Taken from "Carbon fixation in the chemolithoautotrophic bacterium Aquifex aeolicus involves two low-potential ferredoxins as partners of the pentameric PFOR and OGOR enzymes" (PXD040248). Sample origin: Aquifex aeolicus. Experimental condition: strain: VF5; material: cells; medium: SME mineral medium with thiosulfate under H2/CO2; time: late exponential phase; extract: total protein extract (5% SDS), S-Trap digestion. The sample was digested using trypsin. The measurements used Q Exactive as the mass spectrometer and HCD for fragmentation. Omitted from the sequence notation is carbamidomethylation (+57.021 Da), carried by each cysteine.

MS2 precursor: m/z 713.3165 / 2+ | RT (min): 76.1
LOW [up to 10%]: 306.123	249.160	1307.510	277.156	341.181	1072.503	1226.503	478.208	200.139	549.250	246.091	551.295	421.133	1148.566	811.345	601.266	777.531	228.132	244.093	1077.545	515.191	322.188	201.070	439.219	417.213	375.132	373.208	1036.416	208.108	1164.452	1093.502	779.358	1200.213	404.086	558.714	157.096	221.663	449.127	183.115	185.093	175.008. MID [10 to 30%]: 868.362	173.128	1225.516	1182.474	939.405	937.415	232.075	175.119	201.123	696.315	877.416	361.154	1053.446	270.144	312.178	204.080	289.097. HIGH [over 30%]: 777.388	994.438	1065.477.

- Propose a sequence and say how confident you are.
  SLCAGCPESAAFR (99%)

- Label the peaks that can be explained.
  a2 (173.128), y1 (175.119), b2-H2O (183.115), b2 (201.123), CA-CO internal (204.080), CA internal (232.075), CAG internal (289.097), y2 (322.188), b3 (361.154), CAGC internal (449.127), y5 (551.295), y7 (777.388), y8 (937.415), y9 (994.438), y10 (1065.477), y11 (1225.516)

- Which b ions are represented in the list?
  b2 and b3.

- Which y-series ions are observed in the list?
  y1, y2, y5, y7, y8, y9, y10 and y11.

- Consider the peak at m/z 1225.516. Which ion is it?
  The annotation at m/z 1225.516 is y11, which stands for the last 11 residues (CAGCPESAAFR), charge 1+.